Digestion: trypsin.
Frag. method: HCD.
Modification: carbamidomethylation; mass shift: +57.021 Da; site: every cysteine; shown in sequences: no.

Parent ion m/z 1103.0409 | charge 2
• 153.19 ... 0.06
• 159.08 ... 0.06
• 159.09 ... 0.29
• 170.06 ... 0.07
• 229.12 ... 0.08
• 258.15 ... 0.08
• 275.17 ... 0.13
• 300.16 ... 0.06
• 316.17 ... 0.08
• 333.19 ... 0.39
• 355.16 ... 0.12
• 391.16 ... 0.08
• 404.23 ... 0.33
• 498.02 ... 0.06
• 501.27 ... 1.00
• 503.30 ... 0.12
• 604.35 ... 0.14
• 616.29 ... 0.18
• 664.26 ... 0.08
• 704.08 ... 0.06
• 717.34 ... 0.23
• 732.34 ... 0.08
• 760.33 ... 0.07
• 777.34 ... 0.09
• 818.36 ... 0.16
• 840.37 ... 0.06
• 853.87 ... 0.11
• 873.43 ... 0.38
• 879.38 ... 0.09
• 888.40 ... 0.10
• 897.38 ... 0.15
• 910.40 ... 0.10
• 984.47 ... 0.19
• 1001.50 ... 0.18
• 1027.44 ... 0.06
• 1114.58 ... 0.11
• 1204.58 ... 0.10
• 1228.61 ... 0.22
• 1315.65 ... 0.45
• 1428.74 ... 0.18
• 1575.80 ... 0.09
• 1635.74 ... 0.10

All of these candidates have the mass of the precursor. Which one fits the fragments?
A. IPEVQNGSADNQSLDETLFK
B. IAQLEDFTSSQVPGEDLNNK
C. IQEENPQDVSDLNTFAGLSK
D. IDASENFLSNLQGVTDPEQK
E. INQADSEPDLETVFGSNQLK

Select D (IDASENFLSNLQGVTDPEQK). Number of matched b and y ions: 0 for A, 1 for B, 0 for C, 15 for D and 0 for E.

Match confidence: 99%
Fragment ions: int. AS at 159.08, b2 at 229.12, y2-NH3 at 258.15, y2 at 275.17, b3 at 300.16, int. PEQ at 355.16, int. ENF at 391.16, y4 at 501.27, y5 at 616.29, y6 at 717.34, b7-NH3 at 760.33, b7 at 777.34, y8 at 873.43, y9-NH3 at 984.47, y9 at 1001.50, y10 at 1114.58, b11 at 1204.58, y11 at 1228.61, y12 at 1315.65, y13 at 1428.74, y14 at 1575.80